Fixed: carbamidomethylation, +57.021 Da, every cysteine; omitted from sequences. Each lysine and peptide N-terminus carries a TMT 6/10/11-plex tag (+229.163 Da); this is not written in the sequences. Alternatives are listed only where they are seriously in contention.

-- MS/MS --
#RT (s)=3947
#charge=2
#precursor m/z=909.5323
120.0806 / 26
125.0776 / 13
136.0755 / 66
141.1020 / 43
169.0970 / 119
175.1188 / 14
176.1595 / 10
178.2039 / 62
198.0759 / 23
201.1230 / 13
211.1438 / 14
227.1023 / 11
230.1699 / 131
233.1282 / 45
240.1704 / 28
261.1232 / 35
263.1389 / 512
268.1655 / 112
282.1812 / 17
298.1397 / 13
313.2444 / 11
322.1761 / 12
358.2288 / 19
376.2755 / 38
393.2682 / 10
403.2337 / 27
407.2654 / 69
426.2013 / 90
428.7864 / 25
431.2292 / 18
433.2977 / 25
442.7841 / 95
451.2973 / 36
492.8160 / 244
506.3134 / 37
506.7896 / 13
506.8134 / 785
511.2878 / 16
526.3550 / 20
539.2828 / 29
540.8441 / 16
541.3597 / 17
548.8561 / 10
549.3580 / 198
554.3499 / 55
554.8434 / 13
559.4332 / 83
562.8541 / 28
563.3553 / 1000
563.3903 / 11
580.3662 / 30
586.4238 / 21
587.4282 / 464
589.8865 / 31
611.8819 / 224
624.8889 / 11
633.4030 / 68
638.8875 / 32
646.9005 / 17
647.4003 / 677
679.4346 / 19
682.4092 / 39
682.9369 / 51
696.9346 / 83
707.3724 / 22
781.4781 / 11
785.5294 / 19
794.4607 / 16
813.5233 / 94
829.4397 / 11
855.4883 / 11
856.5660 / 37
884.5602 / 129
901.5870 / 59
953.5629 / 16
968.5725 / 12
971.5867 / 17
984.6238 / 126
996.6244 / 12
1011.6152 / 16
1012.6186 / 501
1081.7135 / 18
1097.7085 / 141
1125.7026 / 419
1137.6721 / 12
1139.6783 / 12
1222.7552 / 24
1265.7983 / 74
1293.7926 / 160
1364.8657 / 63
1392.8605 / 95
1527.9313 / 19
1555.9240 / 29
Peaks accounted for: y(2) +PF at 263.14 | y(3) +Y at 426.20 | b(1) +K at 587.43 | b(3) +PE at 813.52 | b(4) +A at 884.56 | b(5) +Q at 1012.62 | b(6) +L at 1125.70 | b(6)^2+ at 563.36 | b(7) +P at 1222.76 | b(7)^2+ at 611.88 | b(8) +A at 1293.79 | b(8)^2+ at 647.40 | b(9) +V at 1392.86 | b(9)^2+ at 696.93 | b(10) +Y at 1555.92 | b(6)-H2O^2+ at 554.35 | b(6)-NH3^2+ at 554.84 | b(8)-NH3^2+ at 638.89 | a(1) at 559.43 | a(3) at 785.53 | a(4) at 856.57 | a(5) at 984.62 | a(6) at 1097.71 | a(8) at 1265.80 | a(9) at 1364.87 | a(10) at 1527.93 | int PA-CO at 141.10 | int PA at 169.10 | int LP at 211.14 | int PE at 227.10 | int YP-CO at 233.13 | int YP at 261.12 | int PAV at 268.17 | int LPA at 282.18 | int PEA at 298.14 | int PAVY at 431.23 | int PEAQL at 539.28 | F immonium at 120.08 | Y immonium at 136.08 | intact tag at 230.17
Best match: KPEAQLPAVYPF 0.99
Modifications: only the fixed ones
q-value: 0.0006
Protein match: Ras GTPase-activating-like protein IQGAP2 (Iqgap2, Q3UQ44)
Measured neutral mass: 1817.050 Da
Cleavage: one end was not made by the enzyme

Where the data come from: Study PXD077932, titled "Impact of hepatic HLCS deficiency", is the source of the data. The specimen is from Mus musculus. Recorded for this sample: run type: fraction series; material: liver; genotype: Hlcs floxed; time: 24 h fasted; tmt mix: eGFP-injected control and iCre-injected Hlcs liver knockout; fraction: 10. Proteins were digested with trypsin. Peptides were fragmented with HCD and the spectra were recorded on Orbitrap Fusion Lumos.